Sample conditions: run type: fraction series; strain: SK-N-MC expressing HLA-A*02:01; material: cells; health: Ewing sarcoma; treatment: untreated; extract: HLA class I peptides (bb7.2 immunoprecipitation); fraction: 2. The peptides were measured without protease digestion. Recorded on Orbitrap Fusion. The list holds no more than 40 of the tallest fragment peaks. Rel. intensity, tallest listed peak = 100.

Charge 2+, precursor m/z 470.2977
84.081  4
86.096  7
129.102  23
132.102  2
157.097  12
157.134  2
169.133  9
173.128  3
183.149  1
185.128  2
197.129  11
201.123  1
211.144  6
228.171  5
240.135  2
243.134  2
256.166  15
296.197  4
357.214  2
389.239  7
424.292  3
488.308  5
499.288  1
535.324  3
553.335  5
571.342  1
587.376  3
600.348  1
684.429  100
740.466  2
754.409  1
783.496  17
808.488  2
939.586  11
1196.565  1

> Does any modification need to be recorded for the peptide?
No, none.

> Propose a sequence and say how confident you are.
GVVPVVKEL
ID confidence: very high
Next best: -

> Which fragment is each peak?
84.081 = immonium K-NH3; 86.096 = immonium L/I; 129.102 = a2; 132.102 = y1; 157.097 = b2; 169.133 = internal VP-CO; 197.129 = internal VP; 228.171 = a3; 243.134 = y2-H2O; 256.166 = b3; 296.197 = internal VVP; 357.214 = internal VKE; 389.239 = y3; 424.292 = internal PVVK; 488.308 = y4; 553.335 = internal PVVKE; 587.376 = y5; 684.429 = y6; 783.496 = y7; 808.488 = b8; 939.586 = precursor

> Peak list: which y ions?
y1, y3, y4, y5, y6 and y7.

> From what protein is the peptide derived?
Leucine--tRNA ligase, cytoplasmic (LARS1, Q9P2J5), residues 344 to 352.